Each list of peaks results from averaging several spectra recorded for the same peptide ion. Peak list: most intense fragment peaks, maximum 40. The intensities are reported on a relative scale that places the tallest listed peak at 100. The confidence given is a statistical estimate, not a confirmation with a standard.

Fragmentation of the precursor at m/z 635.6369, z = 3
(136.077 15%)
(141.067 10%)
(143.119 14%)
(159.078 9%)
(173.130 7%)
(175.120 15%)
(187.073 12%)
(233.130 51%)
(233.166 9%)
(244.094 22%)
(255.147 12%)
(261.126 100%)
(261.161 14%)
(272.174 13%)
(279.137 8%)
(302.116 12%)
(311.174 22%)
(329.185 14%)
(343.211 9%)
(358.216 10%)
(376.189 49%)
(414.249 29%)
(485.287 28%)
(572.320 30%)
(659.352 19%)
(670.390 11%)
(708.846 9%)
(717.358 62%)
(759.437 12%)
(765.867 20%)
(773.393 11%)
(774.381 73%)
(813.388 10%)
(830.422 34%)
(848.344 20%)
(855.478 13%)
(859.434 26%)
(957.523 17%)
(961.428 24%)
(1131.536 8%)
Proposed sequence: ADGINPEELLGDSSAAAPR, carrying a sodium ion in place of a proton (+21.982 Da) at an undetermined site, probability 0.99
Fragment matches:
mz,ion
774.381,y8
572.320,y6
414.249,y4
485.287,y5
961.428,b9
244.094,b3
311.174,AAAP internal
848.344,b8
765.867,y15-18^2
659.352,y7
175.120,y1
272.174,y2
187.073,b2
255.147,y2-17
813.388,y9-18
343.211,y3
159.078,a2
708.846,y14-18^2
1131.536,b11

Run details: The biological source of the sample is Escherichia coli. Peptides were fragmented with HCD.